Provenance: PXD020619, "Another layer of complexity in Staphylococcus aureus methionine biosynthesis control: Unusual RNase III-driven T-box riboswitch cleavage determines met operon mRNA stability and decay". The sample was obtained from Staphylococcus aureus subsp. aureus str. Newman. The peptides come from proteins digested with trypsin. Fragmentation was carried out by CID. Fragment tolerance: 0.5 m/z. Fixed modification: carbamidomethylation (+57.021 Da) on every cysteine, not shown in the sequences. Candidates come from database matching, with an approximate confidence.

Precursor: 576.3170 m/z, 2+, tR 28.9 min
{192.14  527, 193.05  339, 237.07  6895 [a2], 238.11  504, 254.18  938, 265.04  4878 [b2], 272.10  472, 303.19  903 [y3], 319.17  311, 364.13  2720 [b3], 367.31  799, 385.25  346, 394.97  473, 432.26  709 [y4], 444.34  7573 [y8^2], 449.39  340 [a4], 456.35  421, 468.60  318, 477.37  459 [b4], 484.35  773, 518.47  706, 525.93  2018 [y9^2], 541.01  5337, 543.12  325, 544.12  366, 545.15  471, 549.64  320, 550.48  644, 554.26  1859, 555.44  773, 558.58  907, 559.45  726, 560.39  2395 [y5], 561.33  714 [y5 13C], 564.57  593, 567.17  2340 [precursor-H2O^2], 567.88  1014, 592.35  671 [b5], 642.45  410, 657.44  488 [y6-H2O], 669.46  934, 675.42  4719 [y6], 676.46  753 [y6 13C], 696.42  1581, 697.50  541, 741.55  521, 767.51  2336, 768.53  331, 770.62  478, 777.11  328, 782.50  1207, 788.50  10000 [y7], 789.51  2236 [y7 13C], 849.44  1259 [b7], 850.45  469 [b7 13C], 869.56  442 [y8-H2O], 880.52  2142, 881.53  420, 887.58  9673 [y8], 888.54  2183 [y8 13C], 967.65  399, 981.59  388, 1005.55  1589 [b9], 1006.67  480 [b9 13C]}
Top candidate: TYVLDKEGVK
Confidence in the match: secure, 99%
Modified residues: none
Theoretical neutral mass: 1150.6234 Da
Intensity explained: 67%
Bonds covered: 8 of 9
From protein: Glucokinase (glk, A0A0H3K8S3)
Protein's organism: Staphylococcus aureus
Observed mass: 1150.619 Da
Stretches of unproven order: G8-V9